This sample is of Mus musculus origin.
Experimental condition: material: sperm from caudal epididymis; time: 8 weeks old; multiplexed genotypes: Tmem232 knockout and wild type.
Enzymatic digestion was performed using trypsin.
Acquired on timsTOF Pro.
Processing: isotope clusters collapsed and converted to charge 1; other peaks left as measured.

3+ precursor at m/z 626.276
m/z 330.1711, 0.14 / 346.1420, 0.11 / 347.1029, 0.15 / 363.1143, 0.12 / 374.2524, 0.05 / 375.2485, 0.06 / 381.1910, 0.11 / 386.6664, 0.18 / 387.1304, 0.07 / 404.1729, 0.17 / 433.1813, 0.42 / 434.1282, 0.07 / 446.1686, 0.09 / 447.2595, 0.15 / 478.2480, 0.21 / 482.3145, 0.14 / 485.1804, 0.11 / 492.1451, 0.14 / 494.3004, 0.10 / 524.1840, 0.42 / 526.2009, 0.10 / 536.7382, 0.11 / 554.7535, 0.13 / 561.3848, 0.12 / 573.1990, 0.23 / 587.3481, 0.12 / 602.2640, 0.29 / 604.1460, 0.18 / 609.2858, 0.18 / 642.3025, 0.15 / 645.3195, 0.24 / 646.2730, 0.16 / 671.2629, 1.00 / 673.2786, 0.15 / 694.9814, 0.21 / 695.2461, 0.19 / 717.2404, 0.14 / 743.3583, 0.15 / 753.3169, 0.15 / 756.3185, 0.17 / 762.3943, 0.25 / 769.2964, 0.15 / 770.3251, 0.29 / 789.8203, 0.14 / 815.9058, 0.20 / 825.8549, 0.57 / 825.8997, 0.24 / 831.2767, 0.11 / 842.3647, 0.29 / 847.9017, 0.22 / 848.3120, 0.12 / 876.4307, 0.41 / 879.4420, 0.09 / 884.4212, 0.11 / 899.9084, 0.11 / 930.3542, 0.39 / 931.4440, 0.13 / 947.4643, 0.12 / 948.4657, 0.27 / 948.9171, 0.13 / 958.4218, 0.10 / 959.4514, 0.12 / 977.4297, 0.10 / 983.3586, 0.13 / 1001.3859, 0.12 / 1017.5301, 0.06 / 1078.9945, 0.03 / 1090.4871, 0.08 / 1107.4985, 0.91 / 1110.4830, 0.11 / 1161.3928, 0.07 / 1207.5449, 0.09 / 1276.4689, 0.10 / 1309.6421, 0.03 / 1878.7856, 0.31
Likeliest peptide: HPEC(+57.02)FVC(+57.02)ADC(+57.02)NLNLK
Posterior probability: 90%
Calculated mass: 1875.8066 Da | Explained intensity: 29% | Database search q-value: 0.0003 | Source protein: PDZ and LIM domain protein 3 (Pdlim3, O70209) | Position in protein: 266-280 | Organism: Mus musculus | Precursor neutral mass: 1875.806 Da | Stretches of unproven order: H1-C4, D9-C10, N11-K15
Fragment matches:
876.4307  y7
947.4643  y8
1107.4985  y9
524.1840  b4
671.2629  b5
770.3251  b6
930.3542  b7
1001.3859  b8
1276.4689  b10
1090.4871  y9-NH3
347.1029  C(+57.02)AD internal
446.1686  VC(+57.02)AD internal